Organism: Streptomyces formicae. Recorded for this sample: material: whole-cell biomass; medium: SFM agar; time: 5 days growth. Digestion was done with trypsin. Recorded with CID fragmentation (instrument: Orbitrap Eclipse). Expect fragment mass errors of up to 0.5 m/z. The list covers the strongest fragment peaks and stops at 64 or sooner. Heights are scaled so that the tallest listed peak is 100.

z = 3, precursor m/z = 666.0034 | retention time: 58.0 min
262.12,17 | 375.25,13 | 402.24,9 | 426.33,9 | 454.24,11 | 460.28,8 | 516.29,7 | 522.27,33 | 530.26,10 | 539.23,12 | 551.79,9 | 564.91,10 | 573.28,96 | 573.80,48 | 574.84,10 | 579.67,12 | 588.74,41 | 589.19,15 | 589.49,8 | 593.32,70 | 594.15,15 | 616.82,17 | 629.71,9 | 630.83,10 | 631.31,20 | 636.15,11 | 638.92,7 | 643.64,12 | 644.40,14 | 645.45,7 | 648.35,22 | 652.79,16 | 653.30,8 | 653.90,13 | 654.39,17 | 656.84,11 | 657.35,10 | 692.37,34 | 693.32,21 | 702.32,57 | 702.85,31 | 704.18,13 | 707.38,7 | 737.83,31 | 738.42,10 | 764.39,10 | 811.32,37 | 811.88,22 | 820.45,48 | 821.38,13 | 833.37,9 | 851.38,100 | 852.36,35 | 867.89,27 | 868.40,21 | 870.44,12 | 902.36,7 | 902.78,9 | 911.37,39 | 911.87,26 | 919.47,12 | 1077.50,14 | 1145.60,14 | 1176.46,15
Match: [TMTpro]-EGDTGSPEVQVAM[Oxidation]LSR
Conf.: 0.99
PTMs: a TMTpro tag on the N-terminus and oxidation on M13
Mass error: -1.0 ppm
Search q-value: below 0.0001
Protein: Small ribosomal subunit protein uS15 (rpsO, A0ABY3WJI7)
Location: 19-34
Taxon: Streptomyces formicae
Identified fragments: 851.38 (b6); 573.28 (y10^2); 593.32 (y5); 702.32 (b11^2); 820.45 (y7); 588.74 (b9^2); 911.37 (b15^2); 811.32 (b13^2); 852.36 (b6 M+1); 692.37 (y6); 522.27 (y4); 737.83 (b12^2); 867.89 (b14^2); 616.82 (y11^2); 262.12 (y2); 652.79 (b10^2); 594.15 (y5 M+1); 1145.60 (y10); 1077.50 (b8); 375.25 (y3); 821.38 (y7 M+1); 539.23 (b8^2); 919.47 (y8); 530.26 (b8-H2O^2); 764.39 (b5); 833.37 (b6-H2O); 460.28 (y8^2); 707.38 (b4)